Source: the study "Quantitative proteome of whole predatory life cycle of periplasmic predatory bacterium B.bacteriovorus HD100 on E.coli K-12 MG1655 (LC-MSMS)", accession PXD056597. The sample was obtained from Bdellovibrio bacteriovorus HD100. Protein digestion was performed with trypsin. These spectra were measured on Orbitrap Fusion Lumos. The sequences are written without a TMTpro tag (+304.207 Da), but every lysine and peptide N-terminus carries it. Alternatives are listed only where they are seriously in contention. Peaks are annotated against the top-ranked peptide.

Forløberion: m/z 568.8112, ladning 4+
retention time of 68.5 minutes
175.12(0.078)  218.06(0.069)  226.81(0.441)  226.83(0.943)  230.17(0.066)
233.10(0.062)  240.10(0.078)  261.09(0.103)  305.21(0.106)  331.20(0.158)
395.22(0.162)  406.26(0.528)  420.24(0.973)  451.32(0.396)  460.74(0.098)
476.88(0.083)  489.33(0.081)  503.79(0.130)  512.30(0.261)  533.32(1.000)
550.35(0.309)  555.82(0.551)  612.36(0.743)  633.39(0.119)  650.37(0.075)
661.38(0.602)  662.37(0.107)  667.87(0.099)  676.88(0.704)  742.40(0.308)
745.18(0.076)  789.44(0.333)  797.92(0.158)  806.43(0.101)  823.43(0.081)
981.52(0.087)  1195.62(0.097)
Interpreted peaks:
451.32,y1
406.26,y4++
512.30,y6++
555.82,y7++
612.36,y8++
676.88,y9++
742.40,y10++
806.43,y11++
420.24,b1
533.32,b2
661.38,b3
789.44,b4
503.79,y6-NH3++
667.87,y9-H2O++
797.92,y11-NH3++
633.39,a3
233.10,int(ME-CO)
261.09,int(ME)
305.21,intact tag
Candidate: DLQQMEISPDGFRK
How sure: high
Elemental formula: C87[13C]14H164N22[15N]4O30S | Mass error: -0.9 ppm | Matched intensity: 70% | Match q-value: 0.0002 | Source protein: Uncharacterized protein (Bd2680, Q6MJT8) | Measured neutral mass: 2271.216 Da